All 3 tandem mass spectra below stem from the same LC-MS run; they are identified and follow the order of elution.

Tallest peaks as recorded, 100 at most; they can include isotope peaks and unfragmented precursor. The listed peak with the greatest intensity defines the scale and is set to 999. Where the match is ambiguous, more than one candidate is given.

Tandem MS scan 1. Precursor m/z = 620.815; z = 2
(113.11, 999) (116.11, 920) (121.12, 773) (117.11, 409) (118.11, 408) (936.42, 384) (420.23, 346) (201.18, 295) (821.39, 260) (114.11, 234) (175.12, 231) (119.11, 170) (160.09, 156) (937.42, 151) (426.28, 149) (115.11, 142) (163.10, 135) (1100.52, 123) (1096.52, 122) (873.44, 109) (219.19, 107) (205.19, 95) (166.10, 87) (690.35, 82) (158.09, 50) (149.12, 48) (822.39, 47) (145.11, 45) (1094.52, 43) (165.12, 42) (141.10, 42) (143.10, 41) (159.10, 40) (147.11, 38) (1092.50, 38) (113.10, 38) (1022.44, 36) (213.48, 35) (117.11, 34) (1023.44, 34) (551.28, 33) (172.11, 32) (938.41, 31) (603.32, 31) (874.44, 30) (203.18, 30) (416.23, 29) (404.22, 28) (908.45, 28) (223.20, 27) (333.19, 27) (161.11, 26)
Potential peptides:
  [iTRAQ8plex]-DMSAQATGR: 0.99
PTMs: an iTRAQ 8-plex tag on the N-terminus; Calculated monoisotopic mass: 1239.6184 Da; Explained intensity: 66%; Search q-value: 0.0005
Peak labels:
113.11: tag reporter
114.11: tag reporter
115.11: tag reporter
116.11: tag reporter
117.11: tag reporter
117.11: tag reporter
118.11: tag reporter
119.11: tag reporter
121.12: tag reporter
158.09: y_1-NH3
175.12: y_1
404.22: y_4
420.23: b_1
551.28: b_2
603.32: y_6
690.35: y_7
821.39: y_8
822.39: y_8 isotope
908.45: b_6

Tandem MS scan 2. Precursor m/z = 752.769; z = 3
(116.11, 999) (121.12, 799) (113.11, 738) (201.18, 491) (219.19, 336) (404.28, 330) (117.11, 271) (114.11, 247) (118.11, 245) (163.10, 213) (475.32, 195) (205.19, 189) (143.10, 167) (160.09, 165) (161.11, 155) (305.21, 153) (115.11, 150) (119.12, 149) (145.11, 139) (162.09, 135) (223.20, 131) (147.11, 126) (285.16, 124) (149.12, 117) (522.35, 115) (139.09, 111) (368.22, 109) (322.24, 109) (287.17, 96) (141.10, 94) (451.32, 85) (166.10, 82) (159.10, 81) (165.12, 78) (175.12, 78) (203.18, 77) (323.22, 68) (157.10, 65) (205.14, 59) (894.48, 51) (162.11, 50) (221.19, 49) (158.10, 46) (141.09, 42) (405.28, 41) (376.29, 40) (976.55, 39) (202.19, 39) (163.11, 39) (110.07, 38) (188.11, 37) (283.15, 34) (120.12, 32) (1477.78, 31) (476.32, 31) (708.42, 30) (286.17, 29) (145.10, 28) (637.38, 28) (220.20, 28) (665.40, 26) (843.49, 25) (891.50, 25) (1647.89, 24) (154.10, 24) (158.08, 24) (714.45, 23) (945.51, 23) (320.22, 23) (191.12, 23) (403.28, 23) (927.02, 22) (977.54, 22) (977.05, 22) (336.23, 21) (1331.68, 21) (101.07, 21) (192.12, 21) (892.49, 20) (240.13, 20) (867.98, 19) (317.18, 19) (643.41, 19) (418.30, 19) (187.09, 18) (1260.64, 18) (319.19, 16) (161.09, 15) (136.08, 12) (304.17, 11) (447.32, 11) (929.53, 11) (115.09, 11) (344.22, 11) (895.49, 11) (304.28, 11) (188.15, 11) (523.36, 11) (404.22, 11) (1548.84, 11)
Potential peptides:
  [iTRAQ8plex]-VAPAAESK[iTRAQ8plex]GEADAK[iTRAQ8plex]: 0.99
PTMs: an iTRAQ 8-plex tag on the N-terminus, an iTRAQ 8-plex tag on K8 and an iTRAQ 8-plex tag on K14; Calculated monoisotopic mass: 2255.2889 Da; Explained intensity: 49%; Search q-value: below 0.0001
Peak labels:
113.11: tag reporter
114.11: tag reporter
115.11: tag reporter
116.11: tag reporter
117.11: tag reporter
118.11: tag reporter
119.12: tag reporter
120.12: tag reporter
121.12: tag reporter
376.29: a_1
404.28: b_1
405.28: b_1 isotope
447.32: a_2
451.32: y_1
475.32: b_2
476.32: b_2 isotope
522.35: y_2
523.36: y_2 isotope
637.38: y_3
643.41: b_4
708.42: y_4
714.45: b_5
843.49: b_6
867.98: b_12++
891.50: y_12++
894.48: y_6
895.49: y_6 isotope
927.02: y_13++

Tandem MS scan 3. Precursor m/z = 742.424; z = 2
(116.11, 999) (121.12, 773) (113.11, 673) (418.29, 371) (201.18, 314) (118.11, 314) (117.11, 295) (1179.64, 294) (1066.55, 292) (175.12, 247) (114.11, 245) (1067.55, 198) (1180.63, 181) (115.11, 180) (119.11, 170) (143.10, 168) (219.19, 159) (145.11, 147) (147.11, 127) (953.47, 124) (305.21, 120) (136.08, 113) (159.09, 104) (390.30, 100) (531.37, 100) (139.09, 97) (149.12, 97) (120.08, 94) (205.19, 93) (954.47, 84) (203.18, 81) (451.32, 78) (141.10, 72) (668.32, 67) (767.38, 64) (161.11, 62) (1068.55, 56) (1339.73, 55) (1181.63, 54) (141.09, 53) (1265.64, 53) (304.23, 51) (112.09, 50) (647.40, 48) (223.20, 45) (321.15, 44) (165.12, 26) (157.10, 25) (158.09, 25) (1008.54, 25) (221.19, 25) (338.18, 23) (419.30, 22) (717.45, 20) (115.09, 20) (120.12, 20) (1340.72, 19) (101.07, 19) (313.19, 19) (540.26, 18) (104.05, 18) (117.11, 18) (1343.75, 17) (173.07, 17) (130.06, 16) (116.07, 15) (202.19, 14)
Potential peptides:
  [iTRAQ8plex]-ILWVQAMYR: 0.99
PTMs: an iTRAQ 8-plex tag on the N-terminus; Calculated monoisotopic mass: 1482.8324 Da; Explained intensity: 69%; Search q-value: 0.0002
Peak labels:
101.07: Q immonium
104.05: M immonium
112.09: R-NH3 immonium
113.11: tag reporter
114.11: tag reporter
115.11: tag reporter
116.11: tag reporter
117.11: tag reporter
117.11: tag reporter
118.11: tag reporter
119.11: tag reporter
120.12: tag reporter
121.12: tag reporter
136.08: Y immonium
158.09: y_1-NH3
159.09: W immonium
175.12: y_1
305.21: cleaved tag
321.15: y_2-NH3
338.18: y_2
390.30: a_1
418.29: b_1
419.30: b_1 isotope
531.37: b_2
540.26: y_4
668.32: y_5
717.45: b_3
767.38: y_6
953.47: y_7
954.47: y_7 isotope
1066.55: y_8
1067.55: y_8 isotope
1068.55: y_8 2nd isotope

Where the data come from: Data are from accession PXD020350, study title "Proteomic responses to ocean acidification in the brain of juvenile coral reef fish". The sample is from Acanthochromis polyacanthus. The sample was digested using trypsin. Instrument = Q Exactive HF.